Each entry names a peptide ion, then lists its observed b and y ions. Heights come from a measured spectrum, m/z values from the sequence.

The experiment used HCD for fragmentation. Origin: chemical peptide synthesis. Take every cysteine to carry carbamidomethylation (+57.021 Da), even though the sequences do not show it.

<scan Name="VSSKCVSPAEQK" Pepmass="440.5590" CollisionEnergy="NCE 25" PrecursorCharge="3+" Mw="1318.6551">
<mz>147.113 187.108 275.171 281.636 286.656 330.172 331.171 374.687 402.235 404.214 423.213 458.731 459.721 475.251 523.253 523.769 562.265 567.285 572.304 587.282 610.801 659.336 661.334 748.366 758.404 916.456 918.435 1046.530</mz>
<abundance>2.2 13.7 7.3 1.6 33.4 5.8 4.3 14.1 0.7 3.5 0.6 0.4 0.9 9.2 0.6 5.8 15.1 33.0 100.0 0.1 90.3 17.3 13.0 7.2 4.6 0.3 8.4 0.3</abundance>
<assignment>"y1" "b2" "y2" "b5++" "y5++" "y6++" "b6++" "b7++" "b4" "y3" "b8++" "b9++" "y8++" "y4" "b10++" "y9++" "b5" "y10++" "y5" "b11++" "y11++" "y6" "b6" "b7" "y7" "b9" "y8" "y9"</assignment>
</scan>

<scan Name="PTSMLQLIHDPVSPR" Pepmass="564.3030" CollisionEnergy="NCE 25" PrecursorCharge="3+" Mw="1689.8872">
<mz>175.119 199.108 272.172 278.166 286.140 359.204 404.209 417.180 458.272 460.751 511.279 517.293 530.264 555.325 568.792 581.322 617.318 637.864 658.323 670.352 703.385 746.901 771.407 797.424 807.411 884.491 920.495 1033.579</mz>
<abundance>1.8 38.2 1.8 2.8 5.9 2.4 24.6 4.8 1.5 6.5 15.0 6.8 4.5 59.5 42.0 12.9 1.6 19.4 8.0 17.6 15.0 100.0 10.3 59.0 16.1 3.8 3.9 1.4</abundance>
<assignment>"y1" "b2" "y2" "y5++" "b3" "y3" "y7++" "b4" "y4" "y8++" "b9++" "y9++" "b5" "y5" "b10++" "y10++" "b11++" "y11++" "b6" "y6" "y12++" "y13++" "b7" "y14++" "y7" "b8" "y8" "y9"</assignment>
</scan>

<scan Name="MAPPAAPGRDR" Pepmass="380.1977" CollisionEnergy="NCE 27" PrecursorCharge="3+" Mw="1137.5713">
<mz>175.119 203.085 290.146 300.138 300.664 336.183 371.701 420.228 425.224 446.247 468.754 504.273 600.321 671.358 742.395 839.448</mz>
<abundance>9.6 6.7 0.5 0.7 2.7 2.7 8.5 100.0 0.3 0.1 42.6 10.3 3.1 1.0 1.4 2.0</abundance>
<assignment>"y1" "b2" "y2" "b3" "y5++" "y6++" "y7++" "y8++" "b9++" "y3" "y9++" "y10++" "y5" "y6" "y7" "y8"</assignment>
</scan>

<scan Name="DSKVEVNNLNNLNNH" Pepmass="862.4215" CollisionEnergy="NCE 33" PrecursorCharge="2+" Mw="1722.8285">
<mz>156.077 203.066 270.120 331.161 384.163 430.230 497.247 559.272 611.290 658.341 670.844 725.333 761.392 772.384 804.908 838.417 886.427 952.460 999.511 1066.502 1165.571 1227.596 1294.613 1393.682</mz>
<abundance>100.0 5.4 44.3 41.8 51.6 80.5 27.0 50.3 27.1 17.5 2.9 37.3 6.7 6.6 8.3 17.9 5.0 18.0 4.7 32.4 21.0 2.8 21.3 7.7</abundance>
<assignment>"y1" "b2" "y2" "b3" "y3" "b4" "y4" "b5" "y5" "b6" "b12++" "y6" "y13++" "b7" "y14++" "y7" "b8" "y8" "b9" "y9" "y10" "b11" "y11" "y12"</assignment>
</scan>

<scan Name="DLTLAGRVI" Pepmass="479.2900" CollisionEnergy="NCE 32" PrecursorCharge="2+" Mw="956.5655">
<mz>132.102 229.118 231.170 314.711 330.166 387.271 444.293 515.330 628.414 727.410 729.462 826.478</mz>
<abundance>8.1 30.3 1.3 1.7 16.1 1.0 33.5 100.0 53.2 2.3 55.7 6.6</abundance>
<assignment>"y1" "b2" "y2" "y6++" "b3" "y3" "y4" "y5" "y6" "b7" "y7" "b8"</assignment>
</scan>

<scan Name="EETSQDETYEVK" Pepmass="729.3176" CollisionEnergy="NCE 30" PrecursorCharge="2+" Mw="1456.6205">
<mz>147.113 246.181 259.092 538.287 639.335 768.377 883.404 1011.463 1098.495 1199.543</mz>
<abundance>31.9 52.2 52.6 25.8 24.9 39.0 86.8 37.4 100.0 70.9</abundance>
<assignment>"y1" "y2" "b2" "y4" "y5" "y6" "y7" "y8" "y9" "y10"</assignment>
</scan>

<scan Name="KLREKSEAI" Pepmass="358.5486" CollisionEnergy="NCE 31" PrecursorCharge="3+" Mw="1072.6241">
<mz>132.102 203.139 371.732 436.253 471.772 473.272 527.330 655.425 742.457</mz>
<abundance>100.0 10.0 24.0 20.1 30.0 14.2 41.8 20.9 7.3</abundance>
<assignment>"y1" "y2" "b6++" "b7++" "b8++" "y8++" "b4" "b5" "b6"</assignment>
</scan>